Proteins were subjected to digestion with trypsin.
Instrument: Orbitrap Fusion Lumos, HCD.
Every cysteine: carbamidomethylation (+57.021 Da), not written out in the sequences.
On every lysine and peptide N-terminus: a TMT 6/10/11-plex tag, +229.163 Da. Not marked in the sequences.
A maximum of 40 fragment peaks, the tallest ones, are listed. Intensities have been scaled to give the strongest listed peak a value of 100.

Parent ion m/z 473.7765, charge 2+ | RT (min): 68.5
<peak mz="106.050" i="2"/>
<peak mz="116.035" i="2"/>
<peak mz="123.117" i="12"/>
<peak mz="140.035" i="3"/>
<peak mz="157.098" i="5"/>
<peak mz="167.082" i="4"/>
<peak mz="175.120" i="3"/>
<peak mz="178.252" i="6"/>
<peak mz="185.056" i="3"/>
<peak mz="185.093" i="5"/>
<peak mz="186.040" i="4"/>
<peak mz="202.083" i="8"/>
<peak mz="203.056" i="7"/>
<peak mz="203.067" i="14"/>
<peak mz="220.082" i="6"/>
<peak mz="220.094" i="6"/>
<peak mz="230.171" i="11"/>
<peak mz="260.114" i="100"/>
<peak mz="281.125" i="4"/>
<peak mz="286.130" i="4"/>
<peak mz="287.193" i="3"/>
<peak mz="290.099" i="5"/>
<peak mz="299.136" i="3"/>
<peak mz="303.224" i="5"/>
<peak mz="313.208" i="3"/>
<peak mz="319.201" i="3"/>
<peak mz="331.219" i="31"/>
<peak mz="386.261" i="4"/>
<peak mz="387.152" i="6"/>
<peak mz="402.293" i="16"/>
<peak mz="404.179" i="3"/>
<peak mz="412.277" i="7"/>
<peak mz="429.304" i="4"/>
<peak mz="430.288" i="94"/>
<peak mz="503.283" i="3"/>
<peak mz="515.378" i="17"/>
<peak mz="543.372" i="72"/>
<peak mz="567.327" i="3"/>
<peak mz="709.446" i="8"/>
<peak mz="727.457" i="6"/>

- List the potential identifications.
  TVIPSNS
P(correct): 98%

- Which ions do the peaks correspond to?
  430.288: b2
543.372: b3
331.219: b1
515.378: a3
402.293: a2
203.067: y2-17
230.171: whole tag
202.083: y2-18
709.446: b5-18
412.277: b2-18
387.152: y4-17
220.094: y2
727.457: b5
157.098: PS-28 internal
290.099: y3-17
303.224: a1
185.093: PS internal
167.082: PS-18 internal
281.125: PSN-18 internal
404.179: y4
299.136: PSN internal
106.050: y1

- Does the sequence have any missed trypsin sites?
  No missed sites.

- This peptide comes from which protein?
  Uncharacterized protein (Dhaf_4653, B8FXP9), residues 206 to 212.

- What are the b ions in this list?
  b1, b2, b3 and b5.

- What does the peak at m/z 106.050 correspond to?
  What appears at m/z 106.050 is y1, namely the last residue (S), charge 1+.